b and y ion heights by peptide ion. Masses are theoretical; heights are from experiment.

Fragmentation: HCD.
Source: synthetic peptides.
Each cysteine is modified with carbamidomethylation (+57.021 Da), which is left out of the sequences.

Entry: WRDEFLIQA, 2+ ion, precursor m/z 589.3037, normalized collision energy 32
- 218.114 (I=21) y2
- 331.198 (I=4) y3
- 343.188 (I=2) b2
- 367.666 (I=1) b5(2+)
- 424.208 (I=4) b6(2+)
- 458.215 (I=2) b3
- 587.257 (I=7) b4
- 734.326 (I=28) b5
- 847.410 (I=100) b6
- 960.494 (I=60) b7
- 1088.552 (I=1) b8

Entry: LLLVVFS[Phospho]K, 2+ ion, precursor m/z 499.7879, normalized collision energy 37
- 147.113 (I=6) y1
- 227.175 (I=100) b2
- 314.111 (I=10) y2
- 340.259 (I=11) b3
- 461.180 (I=3) y3
- 560.248 (I=7) y4
- 659.316 (I=9) y5
- 772.400 (I=10) y6

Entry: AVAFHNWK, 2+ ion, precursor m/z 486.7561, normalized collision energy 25
- 147.113 (I=5) y1
- 171.113 (I=37) b2
- 242.150 (I=17) b3
- 292.651 (I=3) y4(2+)
- 333.192 (I=4) y2
- 366.185 (I=10) y5(2+)
- 401.703 (I=68) y6(2+)
- 447.235 (I=11) y3
- 451.238 (I=21) y7(2+)
- 526.277 (I=4) b5
- 584.294 (I=22) y4
- 640.320 (I=4) b6
- 731.362 (I=31) y5
- 802.399 (I=100) y6
- 826.399 (I=4) b7